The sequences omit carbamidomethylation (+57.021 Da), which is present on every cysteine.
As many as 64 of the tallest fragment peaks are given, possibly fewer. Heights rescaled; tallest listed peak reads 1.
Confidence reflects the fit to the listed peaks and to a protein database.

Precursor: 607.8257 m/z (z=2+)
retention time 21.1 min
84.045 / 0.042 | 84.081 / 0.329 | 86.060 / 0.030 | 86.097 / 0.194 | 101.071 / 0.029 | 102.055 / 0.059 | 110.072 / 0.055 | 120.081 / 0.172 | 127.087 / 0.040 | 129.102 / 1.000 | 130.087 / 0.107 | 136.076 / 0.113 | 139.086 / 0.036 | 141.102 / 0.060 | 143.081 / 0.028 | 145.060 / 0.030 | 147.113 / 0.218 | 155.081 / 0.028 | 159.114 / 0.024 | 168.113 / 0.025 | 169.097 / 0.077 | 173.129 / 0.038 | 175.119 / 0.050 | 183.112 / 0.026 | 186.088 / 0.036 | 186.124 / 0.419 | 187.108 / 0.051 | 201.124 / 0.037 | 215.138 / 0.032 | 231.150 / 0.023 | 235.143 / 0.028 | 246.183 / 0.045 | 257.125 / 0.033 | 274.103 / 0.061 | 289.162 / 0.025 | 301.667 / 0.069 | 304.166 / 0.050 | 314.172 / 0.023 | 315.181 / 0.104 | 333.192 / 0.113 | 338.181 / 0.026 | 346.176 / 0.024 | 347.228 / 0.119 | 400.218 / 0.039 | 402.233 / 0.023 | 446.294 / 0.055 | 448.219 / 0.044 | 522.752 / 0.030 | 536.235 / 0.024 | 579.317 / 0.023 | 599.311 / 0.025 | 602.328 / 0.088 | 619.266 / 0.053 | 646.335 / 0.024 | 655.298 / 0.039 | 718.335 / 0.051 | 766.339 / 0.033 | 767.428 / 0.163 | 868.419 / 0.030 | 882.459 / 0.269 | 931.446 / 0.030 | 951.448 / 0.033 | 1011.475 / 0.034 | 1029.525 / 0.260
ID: GKFDRLHGER (prob. 60%) / GKDFRLHGER (prob. 15%)
The order of two neighbouring residues is in doubt.
Fragment matches for the leading candidate:
84.05: immonium E-H2O
84.08: immonium K-NH3
86.10: immonium L/I
102.06: immonium E
110.07: immonium H
120.08: immonium F
168.11: b2-H2O
169.10: b2-NH3
175.12: y1
186.12: b2
304.17: y2
315.18: b3-H2O
333.19: b3
448.22: b4
579.32: y9 2+
599.31: precursor-NH3 2+
767.43: y6
882.46: y7
1029.53: y8

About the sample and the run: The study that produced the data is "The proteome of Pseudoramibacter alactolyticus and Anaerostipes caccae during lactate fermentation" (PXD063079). Organisms in this study: Anaerostipes caccae and Pseudoramibacter alactolyticus. The sample: material: cells; time: mid-exponential phase. Proteins were digested with trypsin. Spectra were recorded on Q Exactive using HCD fragmentation.